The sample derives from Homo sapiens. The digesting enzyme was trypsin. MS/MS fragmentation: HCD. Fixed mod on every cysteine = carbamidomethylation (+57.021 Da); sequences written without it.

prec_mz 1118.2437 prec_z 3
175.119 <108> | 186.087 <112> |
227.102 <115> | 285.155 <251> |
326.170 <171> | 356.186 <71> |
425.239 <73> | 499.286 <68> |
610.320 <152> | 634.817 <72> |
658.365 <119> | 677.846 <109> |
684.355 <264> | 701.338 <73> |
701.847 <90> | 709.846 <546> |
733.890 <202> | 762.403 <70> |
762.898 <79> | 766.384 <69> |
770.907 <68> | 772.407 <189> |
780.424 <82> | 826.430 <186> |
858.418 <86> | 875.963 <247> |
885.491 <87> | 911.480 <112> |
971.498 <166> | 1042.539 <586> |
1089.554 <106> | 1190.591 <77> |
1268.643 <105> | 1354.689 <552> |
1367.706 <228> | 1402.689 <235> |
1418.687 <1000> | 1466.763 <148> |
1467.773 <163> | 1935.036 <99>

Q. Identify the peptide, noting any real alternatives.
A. LLEYMAHIAPEVVGQVAIPMTGM[+15.9949]INGNQAIR
Est. probability: 98%

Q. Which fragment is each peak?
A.
| m/z | ion |
|---|---|
| 175.119 | y1 |
| 186.087 | int(GQ) |
| 227.102 | int(PE) |
| 285.155 | int(VGQ) |
| 326.170 | int(PEV) |
| 425.239 | int(PEVV) |
| 610.320 | int(PEVVGQ) |
| 634.817 | b11++ |
| 658.365 | y6 |
| 677.846 | y13-CH4SO++ |
| 684.355 | b12++ |
| 701.338 | y13-NH3++ |
| 709.846 | y13++ |
| 733.890 | b13++ |
| 762.403 | b14++ |
| 766.384 | y14++ |
| 772.407 | y7 |
| 826.430 | b15++ |
| 858.418 | b7 |
| 875.963 | b16++ |
| 885.491 | y8 |
| 911.480 | b17++ |
| 971.498 | b8 |
| 1042.539 | b9 |
| 1089.554 | y10 |
| 1190.591 | y11 |
| 1268.643 | b11 |
| 1354.689 | y13-CH4SO |
| 1367.706 | b12 |
| 1418.687 | y13 |
| 1466.763 | b13 |
| 1467.773 | y14-CH4SO |
| 1935.036 | b18 |

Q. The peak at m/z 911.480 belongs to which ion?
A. For m/z 911.480, the assignment is b17++: the first 17 residues (LLEYMAHIAPEVVGQVA), charge 2+.

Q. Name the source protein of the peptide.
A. Bcl-2-like protein 15 (BCL2L15, Q5TBC7), residues 119 to 149.

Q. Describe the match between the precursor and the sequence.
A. Compared with the calculated m/z (1118.2453), the error amounts to -1.5 ppm.